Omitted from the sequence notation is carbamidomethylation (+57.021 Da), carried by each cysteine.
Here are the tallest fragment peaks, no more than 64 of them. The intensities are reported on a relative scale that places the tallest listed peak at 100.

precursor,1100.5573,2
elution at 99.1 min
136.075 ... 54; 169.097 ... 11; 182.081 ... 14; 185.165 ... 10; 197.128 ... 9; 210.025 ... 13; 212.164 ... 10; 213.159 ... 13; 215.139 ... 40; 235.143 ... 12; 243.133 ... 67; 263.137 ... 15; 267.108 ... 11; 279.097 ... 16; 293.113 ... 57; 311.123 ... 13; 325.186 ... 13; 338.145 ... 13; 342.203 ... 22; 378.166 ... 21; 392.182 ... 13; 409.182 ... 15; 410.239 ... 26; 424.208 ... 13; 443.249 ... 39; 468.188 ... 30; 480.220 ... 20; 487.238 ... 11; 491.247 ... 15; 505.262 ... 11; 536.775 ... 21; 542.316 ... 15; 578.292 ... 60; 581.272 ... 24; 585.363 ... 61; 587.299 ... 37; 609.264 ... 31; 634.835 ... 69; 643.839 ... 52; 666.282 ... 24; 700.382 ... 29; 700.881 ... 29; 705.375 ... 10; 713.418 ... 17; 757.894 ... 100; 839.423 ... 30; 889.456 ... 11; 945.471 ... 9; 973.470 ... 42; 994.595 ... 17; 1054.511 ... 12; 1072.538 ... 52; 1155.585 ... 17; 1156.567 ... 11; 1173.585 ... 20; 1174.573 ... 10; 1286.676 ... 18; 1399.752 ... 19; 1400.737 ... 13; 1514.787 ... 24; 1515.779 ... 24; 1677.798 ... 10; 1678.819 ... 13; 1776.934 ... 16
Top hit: EHAAAEGPPIVTLLDYVIEY 98%
Mods: none; Molecular formula: C102H154N22O32; Error: -4.5 ppm; Bond coverage: 16 of 19; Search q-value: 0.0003; From protein: Carnitine O-acetyltransferase (CRAT, P43155); Location: 342-361; Stretches of unproven order: E1-H2, P8-I10
Annotated peaks: immonium Y = 136.075, y1 = 182.081, internal-IV-CO = 185.165, internal-TL-H2O = 197.128, internal-IV = 213.159, internal-TL = 215.139, internal-YV-CO = 235.143, internal-IE = 243.133, internal-YV = 263.137, b2 = 267.108, internal-DY = 279.097, y2-H2O = 293.113, y2 = 311.123, b3 = 338.145, internal-LLD = 342.203, internal-DYV = 378.166, internal-LDY = 392.182, b4 = 409.182, y3 = 424.208, internal-TLLD = 443.249, b5 = 480.220, b10++ = 487.238, internal-LDYV = 491.247, y4-H2O = 505.262, b11++ = 536.775, b12-H2O++ = 578.292, b12++ = 587.299, b6 = 609.264, b13-H2O++ = 634.835, b13++ = 643.839, b7 = 666.282, b14++ = 700.382, b14++ M+1 = 700.881, b15++ = 757.894, b16++ = 839.423, a10 = 945.471, b10 = 973.470, b11 = 1072.538, b12-H2O = 1155.585, b12 = 1173.585, b13 = 1286.676, b14 = 1399.752, b15 = 1514.787, b15 M+1 = 1515.779, b17 = 1776.934

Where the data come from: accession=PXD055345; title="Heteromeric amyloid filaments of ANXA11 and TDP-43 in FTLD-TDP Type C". The biological material was derived from Homo sapiens. Experimental condition: material: prefrontal cortex, sarkosyl-insoluble filament extract; clinical group: FTLD-TDP type C; extract: sarkosyl-insoluble, chymotrypsin digest; fraction: 1. Digestion: chymotrypsin. Fragmentation by HCD; spectra measured on Q Exactive Plus.